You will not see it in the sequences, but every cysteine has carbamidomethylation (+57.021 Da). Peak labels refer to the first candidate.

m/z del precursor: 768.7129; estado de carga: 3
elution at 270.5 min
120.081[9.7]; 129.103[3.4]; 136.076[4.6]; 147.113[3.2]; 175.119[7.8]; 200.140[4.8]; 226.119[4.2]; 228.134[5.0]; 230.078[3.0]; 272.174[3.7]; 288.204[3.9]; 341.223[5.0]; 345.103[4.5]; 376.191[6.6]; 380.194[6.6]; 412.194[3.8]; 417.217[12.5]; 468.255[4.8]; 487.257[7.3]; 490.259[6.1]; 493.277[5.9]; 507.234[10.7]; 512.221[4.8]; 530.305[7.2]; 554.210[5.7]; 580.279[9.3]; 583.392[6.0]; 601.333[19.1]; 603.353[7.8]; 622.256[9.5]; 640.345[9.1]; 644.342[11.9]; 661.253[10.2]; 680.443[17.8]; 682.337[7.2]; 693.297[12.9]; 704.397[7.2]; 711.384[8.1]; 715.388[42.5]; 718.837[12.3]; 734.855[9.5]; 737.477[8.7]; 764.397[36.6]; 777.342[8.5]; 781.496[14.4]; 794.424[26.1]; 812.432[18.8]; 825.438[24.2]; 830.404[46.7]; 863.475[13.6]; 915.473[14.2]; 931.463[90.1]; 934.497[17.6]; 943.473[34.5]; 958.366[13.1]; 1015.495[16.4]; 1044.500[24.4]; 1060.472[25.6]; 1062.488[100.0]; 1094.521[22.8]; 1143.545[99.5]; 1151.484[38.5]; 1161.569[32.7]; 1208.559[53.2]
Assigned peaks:
ion	m/z
y1 +R	175.119
y4 +GNA	417.217
y5 +L	530.305
y6 +N	644.342
y7 +A	715.388
y8 +D	830.404
y9 +T	931.463
y10 +M	1062.488
y11 +V	1161.569
b3 +IHE	380.194
b4 +L	493.277
b5 +F	640.345
b6 +A	711.384
b7 +T	812.432
b8 +M	943.473
b10 +AE	1143.545
y10-H2O	1044.500
b7-H2O	794.424
a8	915.473
internal NL-CO	200.140
internal NL	228.134
imm. F	120.081
Candidates, best first:
* IHELFATMAEVMTDANLGNAR | almost certain
Molecular formula: C98H158N28O32S2
Explained intensity: 55%
Cleavages seen: 15 of 20
Observed mass: 2303.117 Da
Cleavage: one end was not made by the enzyme

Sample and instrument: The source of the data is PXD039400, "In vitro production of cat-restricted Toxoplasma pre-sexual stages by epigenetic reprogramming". The study covers Homo sapiens and Toxoplasma gondii RH. The sample: strain: RH AP2XII-1 mAID / AP2XI-2 mAID; material: infected human foreskin fibroblast cells; genotype: AP2XII-1 and AP2XI-2 conditional double knockdown (auxin-inducible degron); treatment: indole-3-acetic acid (AP2 depletion); time: 48 h; medium: DMEM with 10% fetal bovine serum. Protease used: trypsin. Tandem mass spectra were obtained on Q Exactive HF.